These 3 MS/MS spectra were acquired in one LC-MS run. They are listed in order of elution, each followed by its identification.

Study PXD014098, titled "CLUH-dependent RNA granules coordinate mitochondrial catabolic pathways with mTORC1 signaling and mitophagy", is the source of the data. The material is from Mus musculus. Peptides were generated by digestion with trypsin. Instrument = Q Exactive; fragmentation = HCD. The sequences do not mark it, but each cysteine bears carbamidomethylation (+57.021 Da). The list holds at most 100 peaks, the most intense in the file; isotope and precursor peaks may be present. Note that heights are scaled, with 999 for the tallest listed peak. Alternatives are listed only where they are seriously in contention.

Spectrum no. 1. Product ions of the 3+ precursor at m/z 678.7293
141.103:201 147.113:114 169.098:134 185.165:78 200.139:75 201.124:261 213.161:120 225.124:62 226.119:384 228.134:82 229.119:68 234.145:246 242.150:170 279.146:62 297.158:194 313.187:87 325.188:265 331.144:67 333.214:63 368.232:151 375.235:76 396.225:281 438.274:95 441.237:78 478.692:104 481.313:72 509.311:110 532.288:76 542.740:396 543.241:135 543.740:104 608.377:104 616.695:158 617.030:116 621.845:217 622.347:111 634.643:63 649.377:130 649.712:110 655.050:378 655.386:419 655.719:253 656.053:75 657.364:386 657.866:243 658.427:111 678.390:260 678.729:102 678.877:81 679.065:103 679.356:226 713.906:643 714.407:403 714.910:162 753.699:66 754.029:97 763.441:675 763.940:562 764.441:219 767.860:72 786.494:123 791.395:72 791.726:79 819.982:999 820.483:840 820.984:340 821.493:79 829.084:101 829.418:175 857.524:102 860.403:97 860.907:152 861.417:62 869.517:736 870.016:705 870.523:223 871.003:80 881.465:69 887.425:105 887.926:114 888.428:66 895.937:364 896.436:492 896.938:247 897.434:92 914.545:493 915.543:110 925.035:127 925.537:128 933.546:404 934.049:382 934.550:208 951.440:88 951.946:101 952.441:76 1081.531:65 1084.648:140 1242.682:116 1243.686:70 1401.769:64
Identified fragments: 147.113 -> y1 +K, 234.145 -> y2 +S, 333.214 -> y3 +V, 1242.682 -> y11, 621.845 -> y11(2+), 657.364 -> y12(2+) +A, 713.906 -> y13(2+) +L, 763.441 -> y14(2+) +V, 819.982 -> y15(2+) +L, 869.517 -> y16(2+) +V, 933.546 -> y17(2+) +Q, 655.050 -> y18(3+) +P, 169.098 -> b2 +AP, 297.158 -> b3 +Q, 396.225 -> b4 +V, 509.311 -> b5 +L, 608.377 -> b6 +V, 925.035 -> y17-NH3(2+), 279.146 -> b3-H2O, 141.103 -> a2, 368.232 -> a4, 481.313 -> a5, 678.729 -> precursor(3+), 185.165 -> internal VL-CO, 200.139 -> internal QV-CO, 213.161 -> internal VL, 226.119 -> internal PQ, 228.134 -> internal QV, 325.188 -> internal PQV, 438.274 -> internal PQVL, 622.347 -> y11(2+) isotope, 655.386 -> y18(3+) isotope, 655.719 -> y18(3+) 2nd isotope, 656.053 -> y18(3+) 3rd isotope, 657.866 -> y12(2+) isotope, 679.065 -> precursor(3+) isotope, 714.407 -> y13(2+) isotope, 714.910 -> y13(2+) 2nd isotope, 763.940 -> y14(2+) isotope, 764.441 -> y14(2+) 2nd isotope, 820.483 -> y15(2+) isotope, 820.984 -> y15(2+) 2nd isotope, 821.493 -> y15(2+) 3rd isotope, 870.016 -> y16(2+) isotope, 870.523 -> y16(2+) 2nd isotope, 925.537 -> y17-NH3(2+) isotope, 934.049 -> y17(2+) isotope, 934.550 -> y17(2+) 2nd isotope, 1243.686 -> y11 isotope
Rank 1: APQVLVLAPTRELANQVSK
Reliability: confident, 99%

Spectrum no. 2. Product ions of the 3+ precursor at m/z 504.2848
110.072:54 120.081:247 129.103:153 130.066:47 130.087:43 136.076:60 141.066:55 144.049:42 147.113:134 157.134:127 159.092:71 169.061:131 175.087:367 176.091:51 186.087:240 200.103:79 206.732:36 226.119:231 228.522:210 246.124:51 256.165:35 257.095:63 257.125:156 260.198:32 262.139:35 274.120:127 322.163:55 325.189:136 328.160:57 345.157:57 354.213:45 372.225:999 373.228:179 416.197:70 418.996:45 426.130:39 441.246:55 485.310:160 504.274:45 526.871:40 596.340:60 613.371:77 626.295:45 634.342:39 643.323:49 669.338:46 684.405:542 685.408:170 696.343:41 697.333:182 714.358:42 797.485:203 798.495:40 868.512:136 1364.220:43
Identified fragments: 147.113 -> y1 +K, 372.225 -> y3 +PQ, 485.310 -> y4 +I, 613.371 -> y5 +Q, 684.405 -> y6 +A, 797.485 -> y7 +L, 186.087 -> b2 +AN, 257.125 -> b3 +A, 643.323 -> b6 +ISW, 714.358 -> b7 +A, 129.103 -> y1-H2O, 130.087 -> y1-NH3, 354.213 -> y3-H2O, 596.340 -> y5-NH3, 169.061 -> b2-NH3, 626.295 -> b6-NH3, 696.343 -> b7-H2O, 697.333 -> b7-NH3, 200.103 -> internal AQ, 226.119 -> internal PQ, 246.124 -> internal SW-CO, 256.165 -> internal ALA, 274.120 -> internal SW, 345.157 -> internal SWA, 159.092 -> immonium W, 373.228 -> y3 isotope, 685.408 -> y6 isotope, 798.495 -> y7 isotope
Rank 1: ANAISWALAQIPQK
Reliability: confident, 99%

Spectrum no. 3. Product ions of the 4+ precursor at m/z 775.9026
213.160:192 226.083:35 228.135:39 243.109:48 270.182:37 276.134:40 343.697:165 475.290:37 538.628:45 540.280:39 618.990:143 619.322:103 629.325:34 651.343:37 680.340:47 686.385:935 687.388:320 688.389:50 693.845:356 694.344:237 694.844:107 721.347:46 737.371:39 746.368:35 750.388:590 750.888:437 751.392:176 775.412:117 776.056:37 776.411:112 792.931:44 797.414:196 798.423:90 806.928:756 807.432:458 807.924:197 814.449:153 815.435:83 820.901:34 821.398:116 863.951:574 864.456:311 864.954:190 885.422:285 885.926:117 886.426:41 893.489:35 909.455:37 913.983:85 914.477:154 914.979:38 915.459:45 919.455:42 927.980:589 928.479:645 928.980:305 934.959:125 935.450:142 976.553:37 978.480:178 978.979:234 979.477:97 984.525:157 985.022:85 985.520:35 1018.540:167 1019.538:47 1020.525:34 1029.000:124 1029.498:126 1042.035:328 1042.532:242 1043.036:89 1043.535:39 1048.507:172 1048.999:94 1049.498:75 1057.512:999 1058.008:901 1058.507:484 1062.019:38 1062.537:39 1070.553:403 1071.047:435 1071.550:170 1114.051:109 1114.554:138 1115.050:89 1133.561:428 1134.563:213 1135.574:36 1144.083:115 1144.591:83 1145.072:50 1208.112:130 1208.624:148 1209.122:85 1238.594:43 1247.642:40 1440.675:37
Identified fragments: 475.290 -> y4, 686.385 -> y6 +PN, 343.697 -> y6(2+), 814.449 -> y7 +Q, 1018.540 -> y9 +GF, 1133.561 -> y10 +D, 629.325 -> b11(2+), 693.845 -> b12(2+) +E, 750.388 -> b13(2+) +L, 806.928 -> b14(2+) +L, 863.951 -> b15(2+) +N, 927.980 -> b16(2+) +Q, 618.990 -> b16(3+), 984.525 -> b17(2+) +L, 1042.035 -> b18(2+) +D, 1070.553 -> b19(2+) +G, 1144.083 -> b20(2+) +F, 1208.112 -> b21(2+) +Q, 797.414 -> y7-NH3, 226.083 -> b3-H2O, 1247.642 -> b22-H2O(2+), 228.135 -> internal VQ, 243.109 -> internal NQ, 276.134 -> internal FQ, 540.280 -> internal PNTQV, 619.322 -> b16(3+) isotope, 687.388 -> y6 isotope, 688.389 -> y6 2nd isotope, 694.344 -> b12(2+) isotope, 694.844 -> b12(2+) 2nd isotope, 750.888 -> b13(2+) isotope, 751.392 -> b13(2+) 2nd isotope, 798.423 -> y7-NH3 isotope, 807.432 -> b14(2+) isotope, 864.456 -> b15(2+) isotope, 864.954 -> b15(2+) 2nd isotope, 928.479 -> b16(2+) isotope, 928.980 -> b16(2+) 2nd isotope, 985.022 -> b17(2+) isotope, 985.520 -> b17(2+) 2nd isotope, 1019.538 -> y9 isotope, 1042.532 -> b18(2+) isotope, 1043.036 -> b18(2+) 2nd isotope, 1043.535 -> b18(2+) 3rd isotope, 1071.047 -> b19(2+) isotope, 1071.550 -> b19(2+) 2nd isotope, 1134.563 -> y10 isotope, 1135.574 -> y10 2nd isotope, 1144.591 -> b20(2+) isotope, 1208.624 -> b21(2+) isotope, 1209.122 -> b21(2+) 2nd isotope
Rank 1: AGDREVQRTMLELLNQLDGFQPNTQVK
Reliability: confident, 99%